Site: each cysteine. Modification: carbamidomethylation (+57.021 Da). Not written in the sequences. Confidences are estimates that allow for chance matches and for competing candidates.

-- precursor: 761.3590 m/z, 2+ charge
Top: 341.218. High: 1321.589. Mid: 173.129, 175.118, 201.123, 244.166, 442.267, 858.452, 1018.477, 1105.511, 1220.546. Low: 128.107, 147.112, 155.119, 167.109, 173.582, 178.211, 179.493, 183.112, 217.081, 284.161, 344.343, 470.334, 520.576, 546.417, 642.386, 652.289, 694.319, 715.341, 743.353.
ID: VTTDSCSESITPPK, 99%
Modified residues: only the fixed ones
Chemical formula: C62H104N16O26S
Error: +0.4 ppm
Cleavages seen: 10 of 13
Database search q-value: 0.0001
Protein match: Uncharacterized protein LOC113492663 (LOC113492663, A0A7E5VCN3)
Fragment assignments:
ion	m/z
y1	147.112
a2	173.129
b2-H2O	183.112
b2	201.123
int. TD	217.081
y2	244.166
b3-H2O	284.161
y3	341.218
y4	442.267
y6	642.386
y12-H2O 2+	652.289
y8	858.452
y9	1018.477
y10	1105.511
y11	1220.546
y12	1321.589

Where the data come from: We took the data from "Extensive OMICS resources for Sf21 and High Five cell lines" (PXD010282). The study's record names Spodoptera frugiperda and Trichoplusia ni. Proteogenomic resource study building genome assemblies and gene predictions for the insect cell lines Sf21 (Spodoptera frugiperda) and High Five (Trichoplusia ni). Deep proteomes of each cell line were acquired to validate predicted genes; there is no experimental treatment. The sample: strain: High Five; material: cells; extract: tryptic peptides, high pH reversed-phase prefractionated; method: MaxQuant Andromeda peak list, HCD FTMS. Digested with trypsin. Fragments with a clear isotope pattern were recalculated as singly charged ions.